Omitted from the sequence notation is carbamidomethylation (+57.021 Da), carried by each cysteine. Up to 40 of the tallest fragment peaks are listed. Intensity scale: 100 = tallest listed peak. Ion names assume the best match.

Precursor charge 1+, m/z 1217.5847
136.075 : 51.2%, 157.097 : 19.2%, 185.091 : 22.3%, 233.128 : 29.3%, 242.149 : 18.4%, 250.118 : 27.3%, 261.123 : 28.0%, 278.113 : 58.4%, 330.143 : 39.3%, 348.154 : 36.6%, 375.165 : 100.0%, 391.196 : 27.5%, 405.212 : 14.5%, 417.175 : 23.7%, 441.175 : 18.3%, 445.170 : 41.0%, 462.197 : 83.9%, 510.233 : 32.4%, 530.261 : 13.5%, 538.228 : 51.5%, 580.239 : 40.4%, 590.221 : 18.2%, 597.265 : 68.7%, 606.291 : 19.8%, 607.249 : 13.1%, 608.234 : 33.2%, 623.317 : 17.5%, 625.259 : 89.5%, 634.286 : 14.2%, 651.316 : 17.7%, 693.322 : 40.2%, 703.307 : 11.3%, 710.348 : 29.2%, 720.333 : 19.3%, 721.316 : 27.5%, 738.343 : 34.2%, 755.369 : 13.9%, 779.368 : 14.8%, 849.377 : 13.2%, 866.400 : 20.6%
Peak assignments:
b2+ +SP 185.091
b3+ +Y 348.154
b4+ +N 462.197
b5+ +Y 625.259
b6+ +L 738.343
b7+ +Q 866.400
b5-H2O+ 607.249
b5-NH3+ 608.234
b6-H2O+ 720.333
b6-NH3+ 721.316
b7-NH3+ 849.377
a2+ 157.097
a5+ 597.265
a6+ 710.348
internal PYN 375.165
internal NYL 391.196
internal YLQ 405.212
internal YNY 441.175
internal PYNY 538.228
internal PYNYLQ 779.368
Y immonium 136.075
Possible sequences:
* SPYNYLQVAY, probability 0.99
Molecular formula: C58H80N12O17
Error: +0.8 ppm
Bonds covered: 6 of 9
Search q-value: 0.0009
Protein: Prolyl 3-hydroxylase 1 (P3H1, Q32P28)
Observed mass: 1216.577 Da
Stretches of unproven order: S1-P2, V8-Y10

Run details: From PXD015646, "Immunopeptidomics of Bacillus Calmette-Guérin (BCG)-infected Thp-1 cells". Recorded for this sample: organism: Homo sapiens infected with Mycobacterium bovis BCG; strain: THP-1; material: macrophage-like cells (PMA-differentiated); treatment: infection with BCG-GFP; extract: HLA class I-bound peptides (W6/32 immunoprecipitation); fraction: pooled odd HPLC fractions. Keep in mind that nobody digested this sample with a protease before measuring it. The mass spectrometer used for acquisition was Orbitrap Fusion Lumos.